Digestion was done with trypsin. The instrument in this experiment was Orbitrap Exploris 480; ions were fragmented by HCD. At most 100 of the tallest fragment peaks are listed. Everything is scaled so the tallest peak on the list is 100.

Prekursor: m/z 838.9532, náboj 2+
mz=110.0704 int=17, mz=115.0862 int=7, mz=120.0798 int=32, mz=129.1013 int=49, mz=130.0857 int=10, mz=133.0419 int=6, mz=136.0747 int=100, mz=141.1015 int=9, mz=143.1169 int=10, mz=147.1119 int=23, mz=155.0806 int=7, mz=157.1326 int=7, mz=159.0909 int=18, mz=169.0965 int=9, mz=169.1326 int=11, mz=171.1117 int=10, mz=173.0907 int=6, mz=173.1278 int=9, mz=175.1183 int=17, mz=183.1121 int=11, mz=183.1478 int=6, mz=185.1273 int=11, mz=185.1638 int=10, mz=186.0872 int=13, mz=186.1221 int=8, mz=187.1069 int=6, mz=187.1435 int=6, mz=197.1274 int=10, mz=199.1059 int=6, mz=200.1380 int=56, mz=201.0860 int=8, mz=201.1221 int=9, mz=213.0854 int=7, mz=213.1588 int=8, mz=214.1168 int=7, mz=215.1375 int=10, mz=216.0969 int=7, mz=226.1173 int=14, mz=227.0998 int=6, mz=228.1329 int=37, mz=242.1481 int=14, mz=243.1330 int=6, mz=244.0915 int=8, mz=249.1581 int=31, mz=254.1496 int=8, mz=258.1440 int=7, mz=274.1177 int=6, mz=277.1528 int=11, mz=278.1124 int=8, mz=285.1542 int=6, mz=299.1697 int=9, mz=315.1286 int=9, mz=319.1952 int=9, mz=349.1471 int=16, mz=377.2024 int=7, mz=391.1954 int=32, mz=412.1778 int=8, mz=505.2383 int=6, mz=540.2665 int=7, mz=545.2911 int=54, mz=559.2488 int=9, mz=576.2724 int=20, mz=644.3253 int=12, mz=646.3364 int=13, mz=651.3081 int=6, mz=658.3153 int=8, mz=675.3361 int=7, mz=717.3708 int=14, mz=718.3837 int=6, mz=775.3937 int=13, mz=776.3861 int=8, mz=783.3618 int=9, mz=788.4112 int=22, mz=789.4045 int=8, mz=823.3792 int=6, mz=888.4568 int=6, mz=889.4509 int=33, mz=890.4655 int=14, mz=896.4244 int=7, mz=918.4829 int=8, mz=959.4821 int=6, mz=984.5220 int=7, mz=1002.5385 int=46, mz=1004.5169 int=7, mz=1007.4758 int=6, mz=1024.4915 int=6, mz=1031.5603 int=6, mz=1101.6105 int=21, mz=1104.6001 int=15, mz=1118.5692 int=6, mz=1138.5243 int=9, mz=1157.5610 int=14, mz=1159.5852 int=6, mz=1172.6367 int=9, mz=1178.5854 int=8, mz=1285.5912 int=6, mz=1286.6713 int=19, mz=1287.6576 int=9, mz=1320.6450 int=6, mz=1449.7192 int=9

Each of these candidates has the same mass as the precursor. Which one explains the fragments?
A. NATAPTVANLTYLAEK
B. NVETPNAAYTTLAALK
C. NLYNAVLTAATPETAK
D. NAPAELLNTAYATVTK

C, sequence NLYNAVLTAATPETAK. Matched b and y ions: 2 for A, 2 for B, 17 for C and 2 for D.

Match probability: 90%
Fragment matches: y1-H2O 129.1013; y1-NH3 130.0857; immonium Y 136.0747; internal AV-CO 143.1169; y1 147.1119; internal TA-H2O 155.0806; internal AV 171.1117; internal TA 173.0907; internal VL-CO 185.1638; internal NA 186.0872; internal LT-CO 187.1435; internal LT-H2O 197.1274; internal TP 199.1059; a2 200.1380; y2-NH3 201.1221; internal VL 213.1588; internal LT 215.1375; internal PE 227.0998; b2 228.1329; internal LY-CO 249.1581; internal LY 277.1528; internal YN 278.1124; internal NAV 285.1542; y3 319.1952; internal YNA 349.1471; b3 391.1954; b4 505.2383; y5 545.2911; b5-NH3 559.2488; b5 576.2724; y6 646.3364; b6-NH3 658.3153; b6 675.3361; y7 717.3708; y8 788.4112; y9 889.4509; y10-H2O 984.5220; y10 1002.5385; b10 1031.5603; y11 1101.6105; y12 1172.6367; y13 1286.6713